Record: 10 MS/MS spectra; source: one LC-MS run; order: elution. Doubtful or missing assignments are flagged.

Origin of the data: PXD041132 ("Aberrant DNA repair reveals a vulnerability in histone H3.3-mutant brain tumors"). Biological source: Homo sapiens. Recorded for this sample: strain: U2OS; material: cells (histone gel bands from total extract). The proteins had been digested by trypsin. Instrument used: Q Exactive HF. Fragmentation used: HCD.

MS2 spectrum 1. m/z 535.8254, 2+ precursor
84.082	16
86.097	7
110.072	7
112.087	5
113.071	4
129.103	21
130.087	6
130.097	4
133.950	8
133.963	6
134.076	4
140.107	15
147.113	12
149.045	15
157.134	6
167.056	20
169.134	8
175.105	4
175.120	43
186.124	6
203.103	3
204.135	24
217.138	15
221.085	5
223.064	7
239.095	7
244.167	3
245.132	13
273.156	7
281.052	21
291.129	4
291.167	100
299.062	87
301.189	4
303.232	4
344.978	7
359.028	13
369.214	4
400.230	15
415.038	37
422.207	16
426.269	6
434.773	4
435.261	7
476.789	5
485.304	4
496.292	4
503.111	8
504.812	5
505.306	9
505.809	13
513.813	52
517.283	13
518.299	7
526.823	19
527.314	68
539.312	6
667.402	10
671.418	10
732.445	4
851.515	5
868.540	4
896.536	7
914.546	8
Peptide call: TTK[Propionyl]KRPQR (fairly confident, 90%)
Identified fragments: p-NH3(2+) = 527.31, y1 = 175.12, p-H2O(2+) = 526.82, K-NH3 immonium = 84.08, y3 = 400.23, b5 = 671.42, y5-NH3 = 667.40, b7 = 896.54, y6-NH3(2+) = 426.27, y4-NH3 = 539.31, R-NH3 immonium = 112.09, y7-NH3(2+) = 476.79, y6-NH3 = 851.52, y6(2+) = 434.77, b3-H2O = 369.21, y6 = 868.54, y7(2+) = 485.30, a2 = 175.11, b2 = 203.10

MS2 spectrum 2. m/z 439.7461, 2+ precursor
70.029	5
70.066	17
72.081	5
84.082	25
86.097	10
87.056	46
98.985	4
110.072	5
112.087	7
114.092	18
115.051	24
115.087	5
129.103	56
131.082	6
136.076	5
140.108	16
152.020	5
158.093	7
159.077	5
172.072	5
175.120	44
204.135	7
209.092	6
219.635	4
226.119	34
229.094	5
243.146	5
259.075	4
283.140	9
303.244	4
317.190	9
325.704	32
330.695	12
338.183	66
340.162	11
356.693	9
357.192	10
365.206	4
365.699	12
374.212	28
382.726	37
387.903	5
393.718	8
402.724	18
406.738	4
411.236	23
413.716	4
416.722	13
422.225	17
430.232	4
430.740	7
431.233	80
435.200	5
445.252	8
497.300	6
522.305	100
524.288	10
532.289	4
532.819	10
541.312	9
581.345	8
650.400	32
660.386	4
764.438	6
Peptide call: GGNKK[Propionyl]YR (fairly confident, 90%)
Identified fragments: y3 = 522.31, p-NH3(2+) = 431.23, y2 = 338.18, a2 = 87.06, y1 = 175.12, y5(2+) = 382.73, y4(2+) = 325.70, y4 = 650.40, y5-NH3(2+) = 374.21, K-NH3 immonium = 84.08, b2 = 115.05, y6(2+) = 411.24, y6-NH3(2+) = 402.72, b4-NH3 = 340.16, b4 = 357.19, b5-NH3 = 524.29, b5 = 541.31, y4-NH3(2+) = 317.19, p-H2O(2+) = 430.74, y1-NH3 = 158.09, R-NH3 immonium = 112.09, y5 = 764.44, internal-GN = 172.07, internal-NK = 243.15, Y immonium = 136.08, b3 = 229.09

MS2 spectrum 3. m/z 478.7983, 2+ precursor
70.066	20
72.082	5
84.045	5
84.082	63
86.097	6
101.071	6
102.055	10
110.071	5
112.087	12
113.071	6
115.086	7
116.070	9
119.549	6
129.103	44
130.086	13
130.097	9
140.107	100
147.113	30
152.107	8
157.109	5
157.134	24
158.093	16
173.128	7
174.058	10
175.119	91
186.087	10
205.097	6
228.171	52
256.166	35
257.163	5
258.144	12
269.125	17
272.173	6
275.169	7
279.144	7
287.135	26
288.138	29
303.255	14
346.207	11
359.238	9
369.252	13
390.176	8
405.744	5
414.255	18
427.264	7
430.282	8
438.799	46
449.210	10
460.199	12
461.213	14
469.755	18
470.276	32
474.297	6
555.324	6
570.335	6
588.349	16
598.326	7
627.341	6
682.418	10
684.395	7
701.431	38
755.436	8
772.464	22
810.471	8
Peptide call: K[Propionyl]AINKAQK (fairly confident, 90%)
Identified fragments: K-NH3 immonium = 84.08, a2 = 228.17, y1-H2O = 129.10, y6 = 701.43, b2 = 256.17, p-NH3(2+) = 470.28, y1 = 147.11, a1 = 157.13, y7 = 772.46, y5 = 588.35, b3 = 369.25, y1-NH3 = 130.09, y2-NH3 = 258.14, y3 = 346.21, b6 = 682.42, b7 = 810.47, y7-NH3 = 755.44, y6-NH3 = 684.40, internal-AINK = 427.26, y2 = 275.17, L/I immonium = 86.10, y4 = 474.30, Q immonium = 101.07, Q-NH3 immonium = 84.05, b7(2+) = 405.74

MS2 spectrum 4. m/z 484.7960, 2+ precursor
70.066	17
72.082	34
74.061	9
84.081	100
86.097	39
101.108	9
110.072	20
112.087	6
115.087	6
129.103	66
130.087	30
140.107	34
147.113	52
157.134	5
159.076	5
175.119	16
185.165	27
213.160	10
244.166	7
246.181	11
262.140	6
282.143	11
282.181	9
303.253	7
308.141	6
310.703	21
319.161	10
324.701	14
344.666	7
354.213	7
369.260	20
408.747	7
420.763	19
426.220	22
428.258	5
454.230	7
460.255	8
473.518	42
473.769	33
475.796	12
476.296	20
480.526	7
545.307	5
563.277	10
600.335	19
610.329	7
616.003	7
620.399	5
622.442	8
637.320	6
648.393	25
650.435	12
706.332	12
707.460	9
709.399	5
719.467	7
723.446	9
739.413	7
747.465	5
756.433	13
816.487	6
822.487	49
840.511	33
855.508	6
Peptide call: LVRPK[Propionyl]GDK (fairly confident, 90%)
Identified fragments: K-NH3 immonium = 84.08, y1-H2O = 129.10, y1 = 147.11, b7 = 822.49, L/I immonium = 86.10, V immonium = 72.08, y1-NH3 = 130.09, a2 = 185.17, b3 = 369.26, y5 = 600.34, P immonium = 70.07, y6 = 756.43, b5 = 650.44, p-H2O(2+) = 475.80, b2 = 213.16, y3 = 319.16, K immonium = 101.11, b6 = 707.46, a5 = 622.44, y6-NH3 = 739.41, internal-PK[Propionyl]GD = 454.23, y7 = 855.51, y2 = 262.14, R-NH3 immonium = 112.09, y7(2+) = 428.26

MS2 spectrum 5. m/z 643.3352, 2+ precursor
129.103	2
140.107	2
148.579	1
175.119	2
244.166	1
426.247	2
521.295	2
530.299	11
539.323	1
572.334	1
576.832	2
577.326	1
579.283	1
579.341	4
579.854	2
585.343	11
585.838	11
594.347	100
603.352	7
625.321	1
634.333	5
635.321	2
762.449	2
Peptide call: RLSS[Phospho]LRASTSK (tentative, 55%) or RLS[Phospho]SLRASTSK (doubtful, 30%) or other (doubtful, 15%)
Identified fragments, taking the likeliest candidate: p-H3PO4(2+) = 594.35, p-H2O(2+) = 634.33, y7 = 762.45, b4-H3PO4 = 426.25, y1-H2O = 129.10, b10-H3PO4(2+) = 521.30, b5-H3PO4 = 539.32

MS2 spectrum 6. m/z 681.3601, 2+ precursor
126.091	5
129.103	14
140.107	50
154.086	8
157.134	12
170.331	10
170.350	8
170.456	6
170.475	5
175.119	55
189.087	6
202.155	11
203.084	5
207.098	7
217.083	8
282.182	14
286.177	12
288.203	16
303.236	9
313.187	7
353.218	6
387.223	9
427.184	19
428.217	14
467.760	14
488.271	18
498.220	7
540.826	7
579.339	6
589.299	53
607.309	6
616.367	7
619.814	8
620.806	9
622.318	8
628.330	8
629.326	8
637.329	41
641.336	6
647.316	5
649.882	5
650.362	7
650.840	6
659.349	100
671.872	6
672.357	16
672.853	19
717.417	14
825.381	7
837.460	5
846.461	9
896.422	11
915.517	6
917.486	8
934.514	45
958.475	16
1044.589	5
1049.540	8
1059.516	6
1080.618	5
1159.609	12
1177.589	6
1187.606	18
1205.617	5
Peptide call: K[Propionyl]QDPPVTHDLR (fairly confident, 90%)
Identified fragments: y1 = 175.12, y10(2+) = 589.30, y8 = 934.51, p-NH3(2+) = 672.85, b10 = 1187.61, y2 = 288.20, p-H2O(2+) = 672.36, y8(2+) = 467.76, b3 = 428.22, a1 = 157.13, a10 = 1159.61, y8-NH3 = 917.49, b5 = 622.32, y9 = 1049.54, b2 = 313.19, y5 = 641.34, y10 = 1177.59, internal-PPVTHD = 647.32, y7 = 837.46

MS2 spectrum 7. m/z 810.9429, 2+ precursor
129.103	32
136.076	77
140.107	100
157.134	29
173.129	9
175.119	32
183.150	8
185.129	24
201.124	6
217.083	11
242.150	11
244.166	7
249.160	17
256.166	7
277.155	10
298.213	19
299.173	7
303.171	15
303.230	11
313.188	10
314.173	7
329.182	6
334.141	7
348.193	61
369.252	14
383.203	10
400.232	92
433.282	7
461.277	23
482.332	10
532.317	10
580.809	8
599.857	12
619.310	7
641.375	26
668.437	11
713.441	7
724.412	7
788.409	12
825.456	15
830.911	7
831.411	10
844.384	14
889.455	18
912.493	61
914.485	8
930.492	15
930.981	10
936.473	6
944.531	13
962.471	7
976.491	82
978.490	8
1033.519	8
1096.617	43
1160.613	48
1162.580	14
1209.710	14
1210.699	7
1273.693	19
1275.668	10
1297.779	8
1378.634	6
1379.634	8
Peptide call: ALYIK[Propionyl]STM[Oxidation]GK[Propionyl]PQR (fairly confident, 90%)
Identified fragments: y3 = 400.23, y8 = 976.49, Y immonium = 136.08, y8-CH4SO = 912.49, b3 = 348.19, y9 = 1160.61, y9-CH4SO = 1096.62, y1 = 175.12, a2 = 157.13, y5 = 641.38, b2 = 185.13, b4 = 461.28, y10 = 1273.69, internal-IK[Propionyl] = 298.21, y7 = 889.46, internal-LY-CO = 249.16, y7-CH4SO = 825.46, y6 = 788.41, internal-GK[Propionyl] = 242.15, internal-LY = 277.16, y3-NH3 = 383.20, y9(2+) = 580.81, y6-CH4SO = 724.41, a4 = 433.28

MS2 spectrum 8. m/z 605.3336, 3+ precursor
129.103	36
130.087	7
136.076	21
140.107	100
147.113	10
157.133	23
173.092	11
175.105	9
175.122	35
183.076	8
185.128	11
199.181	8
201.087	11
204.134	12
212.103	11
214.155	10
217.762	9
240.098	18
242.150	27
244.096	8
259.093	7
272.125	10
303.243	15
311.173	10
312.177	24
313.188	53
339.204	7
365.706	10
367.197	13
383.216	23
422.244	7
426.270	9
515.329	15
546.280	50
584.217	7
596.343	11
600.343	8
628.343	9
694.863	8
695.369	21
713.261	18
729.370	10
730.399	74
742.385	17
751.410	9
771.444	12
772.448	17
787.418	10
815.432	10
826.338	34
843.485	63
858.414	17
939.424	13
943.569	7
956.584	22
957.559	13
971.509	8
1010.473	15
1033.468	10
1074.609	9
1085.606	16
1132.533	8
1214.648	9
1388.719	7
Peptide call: [Propionyl]-KGAISSEEIIK[Propionyl]YAHR (leaning, 80%) or K[Propionyl]GAISSEEIIK[Propionyl]YAHR (doubtful, 10%)
Identified fragments, taking the likeliest candidate: y5 = 730.40, y6 = 843.49, b3 = 313.19, y4 = 546.28, y1 = 175.12, b2 = 242.15, y2 = 312.18, y3 = 383.22, a1 = 157.13, y7 = 956.58, Y immonium = 136.08, b8 = 858.41, y12-H2O(2+) = 742.39, y8 = 1085.61, b1 = 185.13, b7 = 729.37, y5(2+) = 365.71, y14(2+) = 815.43, a2 = 214.16, b4 = 426.27, y9 = 1214.65, y12(2+) = 751.41, y11(2+) = 694.86, b9 = 971.51, b6 = 600.34, internal-EE = 259.09, y11 = 1388.72, y6(2+) = 422.24

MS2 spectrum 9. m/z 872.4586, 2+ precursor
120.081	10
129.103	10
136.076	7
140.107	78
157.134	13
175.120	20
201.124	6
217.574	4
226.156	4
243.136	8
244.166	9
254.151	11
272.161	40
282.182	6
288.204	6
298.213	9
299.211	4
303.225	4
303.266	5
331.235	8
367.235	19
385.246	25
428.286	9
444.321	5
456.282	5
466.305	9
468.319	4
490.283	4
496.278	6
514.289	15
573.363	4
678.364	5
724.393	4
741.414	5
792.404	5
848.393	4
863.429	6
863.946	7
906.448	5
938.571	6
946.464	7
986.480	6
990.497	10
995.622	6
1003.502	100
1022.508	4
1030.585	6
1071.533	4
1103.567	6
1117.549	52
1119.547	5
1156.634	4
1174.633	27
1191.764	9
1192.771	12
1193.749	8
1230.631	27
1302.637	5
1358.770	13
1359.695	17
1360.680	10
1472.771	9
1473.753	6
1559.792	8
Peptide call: K[Propionyl]SLELNPNNSTAMLR (fairly confident, 85%) or other (doubtful, 15%)
Identified fragments: y9 = 1003.50, y10 = 1117.55, b2 = 272.16, y11 = 1230.63, b3 = 385.25, y1 = 175.12, b3-H2O = 367.24, b4 = 514.29, a1 = 157.13, b2-H2O = 254.15, a2 = 244.17, y13 = 1472.77, internal-LE = 243.14, y14 = 1559.79, p-NH3(2+) = 863.95, internal-SL = 201.12, y2 = 288.20, b4-H2O = 496.28, y9-NH3 = 986.48, b6 = 741.41, y7 = 792.40, y8 = 906.45, y6 = 678.36, y4 = 490.28, b6-NH3 = 724.39

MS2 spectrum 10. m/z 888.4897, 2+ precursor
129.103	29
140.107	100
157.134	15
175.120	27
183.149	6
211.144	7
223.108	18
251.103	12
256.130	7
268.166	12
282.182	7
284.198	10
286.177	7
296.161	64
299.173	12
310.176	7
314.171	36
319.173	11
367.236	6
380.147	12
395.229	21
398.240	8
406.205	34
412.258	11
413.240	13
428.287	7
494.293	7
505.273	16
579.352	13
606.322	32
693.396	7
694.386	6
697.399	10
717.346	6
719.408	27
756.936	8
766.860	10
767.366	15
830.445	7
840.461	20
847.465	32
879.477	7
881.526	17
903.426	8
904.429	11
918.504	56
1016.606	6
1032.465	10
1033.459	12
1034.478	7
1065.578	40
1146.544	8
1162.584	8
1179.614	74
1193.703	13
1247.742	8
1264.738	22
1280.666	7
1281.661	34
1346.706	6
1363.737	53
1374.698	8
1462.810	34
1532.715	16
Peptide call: EK[Propionyl]VK[Propionyl]NFAQLTVSGSR (fairly confident, 90%)
Identified fragments: y11 = 1179.61, b2-H2O = 296.16, y9 = 918.50, y12 = 1363.74, y10 = 1065.58, b2 = 314.17, y4 = 406.21, y13 = 1462.81, y8 = 847.47, y6 = 606.32, y1 = 175.12, y7 = 719.41, b3-H2O = 395.23, b6-H2O = 840.46, y5 = 505.27, b3 = 413.24, b4-H2O = 579.35, internal-K[Propionyl]N = 299.17, y3 = 319.17, internal-K[Propionyl]V = 284.20, y11-NH3 = 1162.58, internal-VK[Propionyl]N = 398.24, p-H2O(2+) = 879.48, a2 = 286.18, y8-NH3 = 830.45, b5-H2O = 693.40, y12-NH3 = 1346.71